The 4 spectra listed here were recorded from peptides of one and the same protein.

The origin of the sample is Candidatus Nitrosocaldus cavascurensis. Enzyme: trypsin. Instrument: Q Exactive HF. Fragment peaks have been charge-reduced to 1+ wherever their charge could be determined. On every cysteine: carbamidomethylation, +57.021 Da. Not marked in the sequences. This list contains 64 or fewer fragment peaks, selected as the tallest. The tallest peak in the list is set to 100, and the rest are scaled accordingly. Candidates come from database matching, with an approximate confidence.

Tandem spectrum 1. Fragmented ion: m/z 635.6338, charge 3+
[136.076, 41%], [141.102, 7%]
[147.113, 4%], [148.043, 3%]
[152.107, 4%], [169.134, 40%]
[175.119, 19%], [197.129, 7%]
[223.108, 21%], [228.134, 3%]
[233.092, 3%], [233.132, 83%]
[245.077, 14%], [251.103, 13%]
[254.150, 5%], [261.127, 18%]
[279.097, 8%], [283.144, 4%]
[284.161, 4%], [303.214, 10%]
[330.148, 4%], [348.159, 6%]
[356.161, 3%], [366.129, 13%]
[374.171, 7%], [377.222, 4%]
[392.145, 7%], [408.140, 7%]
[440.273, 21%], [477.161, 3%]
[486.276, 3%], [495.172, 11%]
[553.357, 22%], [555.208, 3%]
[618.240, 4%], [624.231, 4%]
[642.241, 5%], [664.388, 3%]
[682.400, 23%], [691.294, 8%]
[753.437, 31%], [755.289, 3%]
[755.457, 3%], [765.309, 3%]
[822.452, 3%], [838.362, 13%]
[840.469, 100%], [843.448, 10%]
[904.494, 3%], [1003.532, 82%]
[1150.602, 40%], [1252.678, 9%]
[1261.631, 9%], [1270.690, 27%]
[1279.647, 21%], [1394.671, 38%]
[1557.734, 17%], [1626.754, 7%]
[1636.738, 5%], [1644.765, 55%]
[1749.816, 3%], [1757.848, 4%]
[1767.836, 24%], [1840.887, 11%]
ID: M[Oxidation]ISYDEFYSAELHKR
Conf.: very strong
Fragment annotation:
* 175.119 = y1
* 303.214 = y2
* 440.273 = y3
* 553.357 = y4
* 682.400 = y5
* 753.437 = y6
* 377.222 = y6²⁺
* 840.469 = y7
* 1003.532 = y8
* 1150.602 = y9
* 1279.647 = y10
* 1394.671 = y11
* 1557.734 = y12
* 1644.765 = y13
* 1757.848 = y14
* 261.127 = b2
* 348.159 = b3
* 755.289 = b6
* 664.388 = y5-H2O
* 822.452 = y7-H2O
* 1261.631 = y10-H2O
* 1626.754 = y13-H2O
* 197.129 = b2-CH4SO
* 284.161 = b3-CH4SO
* 330.148 = b3-H2O
* 691.294 = b6-CH4SO
* 838.362 = b7-CH4SO
* 233.132 = a2
* 223.108 = int(SY-CO)
* 233.092 = int(SY-H2O)
* 245.077 = int(DE)
* 251.103 = int(SY)
* 279.097 = int(YD)
* 366.129 = int(SYD)
* 392.145 = int(DEF)
* 408.140 = int(YDE)
* 495.172 = int(SYDE)
* 555.208 = int(YDEF)
* 136.076 = Y immonium

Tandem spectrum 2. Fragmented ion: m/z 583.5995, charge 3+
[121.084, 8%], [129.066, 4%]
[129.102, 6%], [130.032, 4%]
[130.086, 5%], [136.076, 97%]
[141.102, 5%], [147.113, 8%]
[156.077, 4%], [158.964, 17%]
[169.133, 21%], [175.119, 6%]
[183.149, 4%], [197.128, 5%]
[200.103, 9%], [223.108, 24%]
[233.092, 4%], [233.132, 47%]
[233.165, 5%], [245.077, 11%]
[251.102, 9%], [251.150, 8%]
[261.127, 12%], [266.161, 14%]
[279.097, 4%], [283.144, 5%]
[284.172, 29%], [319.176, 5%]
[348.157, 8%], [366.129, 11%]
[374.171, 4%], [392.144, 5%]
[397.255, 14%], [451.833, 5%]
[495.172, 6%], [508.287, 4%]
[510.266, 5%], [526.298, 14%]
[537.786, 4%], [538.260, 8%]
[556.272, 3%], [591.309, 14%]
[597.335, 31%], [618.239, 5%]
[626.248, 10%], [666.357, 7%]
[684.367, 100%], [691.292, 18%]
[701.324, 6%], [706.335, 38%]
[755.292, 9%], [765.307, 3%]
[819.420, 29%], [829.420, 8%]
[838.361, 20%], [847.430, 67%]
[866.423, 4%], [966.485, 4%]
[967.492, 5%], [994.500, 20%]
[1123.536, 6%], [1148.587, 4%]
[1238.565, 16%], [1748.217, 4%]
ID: M[Oxidation]ISYDEFYSAELHK
Conf.: very strong
Fragment annotation:
* 147.113 = y1
* 284.172 = y2
* 397.255 = y3
* 526.298 = y4
* 597.335 = y5
* 684.367 = y6
* 847.430 = y7
* 994.500 = y8
* 1123.536 = y9
* 1238.565 = y10
* 701.324 = y11²⁺
* 261.127 = b2
* 348.157 = b3
* 626.248 = b5
* 755.292 = b6
* 129.102 = y1-H2O
* 130.086 = y1-NH3
* 266.161 = y2-H2O
* 508.287 = y4-H2O
* 666.357 = y6-H2O
* 829.420 = y7-H2O
* 197.128 = b2-CH4SO
* 691.292 = b6-CH4SO
* 838.361 = b7-CH4SO
* 233.132 = a2
* 223.108 = int(SY-CO)
* 233.092 = int(SY-H2O)
* 245.077 = int(DE)
* 251.102 = int(SY)
* 251.150 = int(LH)
* 279.097 = int(YD)
* 366.129 = int(SYD)
* 392.144 = int(DEF)
* 495.172 = int(SYDE)
* 136.076 = Y immonium

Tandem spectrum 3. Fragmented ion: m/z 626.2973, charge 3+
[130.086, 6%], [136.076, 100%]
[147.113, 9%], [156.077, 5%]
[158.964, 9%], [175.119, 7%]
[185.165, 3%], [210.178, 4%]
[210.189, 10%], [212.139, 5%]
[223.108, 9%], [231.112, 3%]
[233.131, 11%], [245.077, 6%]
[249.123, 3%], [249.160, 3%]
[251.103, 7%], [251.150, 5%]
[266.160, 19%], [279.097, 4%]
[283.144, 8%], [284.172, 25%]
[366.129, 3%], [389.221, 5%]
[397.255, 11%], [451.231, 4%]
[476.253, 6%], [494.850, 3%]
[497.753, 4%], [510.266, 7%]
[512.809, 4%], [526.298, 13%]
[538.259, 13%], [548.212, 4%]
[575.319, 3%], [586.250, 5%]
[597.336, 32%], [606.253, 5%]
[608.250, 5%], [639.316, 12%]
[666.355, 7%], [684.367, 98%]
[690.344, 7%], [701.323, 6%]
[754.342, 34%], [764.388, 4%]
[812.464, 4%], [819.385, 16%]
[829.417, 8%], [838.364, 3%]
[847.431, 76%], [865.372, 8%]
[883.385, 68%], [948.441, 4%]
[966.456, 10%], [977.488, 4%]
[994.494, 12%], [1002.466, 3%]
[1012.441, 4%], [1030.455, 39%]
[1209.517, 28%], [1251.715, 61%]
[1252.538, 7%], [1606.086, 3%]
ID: KM[Oxidation]ISYDEFYSAELHK
Conf.: very strong
Fragment annotation:
* 147.113 = y1
* 284.172 = y2
* 397.255 = y3
* 526.298 = y4
* 597.336 = y5
* 684.367 = y6
* 847.431 = y7
* 994.494 = y8
* 497.753 = y8²⁺
* 701.323 = y11²⁺
* 389.221 = b3
* 476.253 = b4
* 639.316 = b5
* 754.342 = b6
* 883.385 = b7
* 1030.455 = b8
* 130.086 = y1-NH3
* 266.160 = y2-H2O
* 666.355 = y6-H2O
* 829.417 = y7-H2O
* 212.139 = b2-CH4SO
* 575.319 = b5-CH4SO
* 690.344 = b6-CH4SO
* 819.385 = b7-CH4SO
* 865.372 = b7-H2O
* 966.456 = b8-CH4SO
* 1012.441 = b8-H2O
* 1002.466 = a8
* 223.108 = int(SY-CO)
* 245.077 = int(DE)
* 251.103 = int(SY)
* 251.150 = int(LH)
* 279.097 = int(YD)
* 366.129 = int(SYD)
* 451.231 = int(AELH)
* 136.076 = Y immonium

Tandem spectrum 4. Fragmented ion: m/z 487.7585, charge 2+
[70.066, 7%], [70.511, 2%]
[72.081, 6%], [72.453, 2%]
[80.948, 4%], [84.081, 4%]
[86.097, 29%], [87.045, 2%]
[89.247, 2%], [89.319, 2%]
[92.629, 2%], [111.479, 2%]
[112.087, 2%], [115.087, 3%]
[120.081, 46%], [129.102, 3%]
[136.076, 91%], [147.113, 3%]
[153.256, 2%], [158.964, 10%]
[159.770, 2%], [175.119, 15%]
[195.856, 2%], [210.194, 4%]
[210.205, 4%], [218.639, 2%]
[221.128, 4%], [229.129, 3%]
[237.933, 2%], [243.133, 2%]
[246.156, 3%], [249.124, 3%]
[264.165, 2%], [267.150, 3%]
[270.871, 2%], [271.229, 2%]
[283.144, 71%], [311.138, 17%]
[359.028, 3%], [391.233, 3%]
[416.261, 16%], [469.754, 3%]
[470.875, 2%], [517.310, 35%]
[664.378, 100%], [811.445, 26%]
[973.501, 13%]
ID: YFFTGLAR
Conf.: very strong
Fragment annotation:
* 175.119 = y1
* 246.156 = y2
* 416.261 = y4
* 517.310 = y5
* 664.378 = y6
* 811.445 = y7
* 311.138 = b2
* 229.129 = y2-NH3
* 283.144 = a2
* 221.128 = int(FT-CO)
* 249.124 = int(FT)
* 86.097 = L/I immonium
* 112.087 = R-NH3 immonium
* 120.081 = F immonium
* 136.076 = Y immonium

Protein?
Fe-S oxidoreductase (NCAV_0726, A0A2K5AQL7).

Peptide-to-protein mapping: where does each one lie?
KMISYDEFYSAELHK (135-149), MISYDEFYSAELHK (136-149), MISYDEFYSAELHKR (136-150), YFFTGLAR (535-542).

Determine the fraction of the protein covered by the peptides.
That is 24 of 575 residues, so 4%.